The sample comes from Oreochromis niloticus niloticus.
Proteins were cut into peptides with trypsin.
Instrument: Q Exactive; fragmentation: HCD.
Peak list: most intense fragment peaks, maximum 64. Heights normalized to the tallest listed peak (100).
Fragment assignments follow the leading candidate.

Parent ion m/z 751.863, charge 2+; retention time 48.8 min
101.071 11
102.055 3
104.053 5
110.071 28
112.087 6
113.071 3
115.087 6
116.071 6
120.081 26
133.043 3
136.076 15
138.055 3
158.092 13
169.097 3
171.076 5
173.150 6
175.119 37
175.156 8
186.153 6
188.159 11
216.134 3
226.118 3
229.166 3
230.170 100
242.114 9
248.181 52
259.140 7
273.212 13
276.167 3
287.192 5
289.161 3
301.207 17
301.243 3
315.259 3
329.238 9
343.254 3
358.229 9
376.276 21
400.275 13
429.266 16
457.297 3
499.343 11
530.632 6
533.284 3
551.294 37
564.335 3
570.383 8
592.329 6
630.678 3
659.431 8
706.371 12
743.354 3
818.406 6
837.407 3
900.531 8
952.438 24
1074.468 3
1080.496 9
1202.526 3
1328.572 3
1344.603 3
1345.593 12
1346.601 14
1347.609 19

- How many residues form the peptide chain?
  Its length is 10 residues.

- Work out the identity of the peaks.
  Imm-Q 101.07
Imm-M 104.05
Imm-R-17 112.09
Imm-F 120.08
Imm-Y 136.08
y1-17 158.09
y1 175.12
cleaved tag 230.17
y2-17 259.14
a1 273.21
y2 276.17
b1 301.21
b2 429.27
y4-18 533.28
y4 551.29
a3 564.34
b3 592.33
b4 706.37
p-17^2+ 743.35
b5 837.41
b6 952.44
y8 1074.47
b7 1080.50
y9 1202.53

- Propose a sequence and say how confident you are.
  (tmt)-AQYNMDQFTR
Confidence: near certain

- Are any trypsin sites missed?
  No, none.

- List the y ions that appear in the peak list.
  y1, y2, y4, y8 and y9.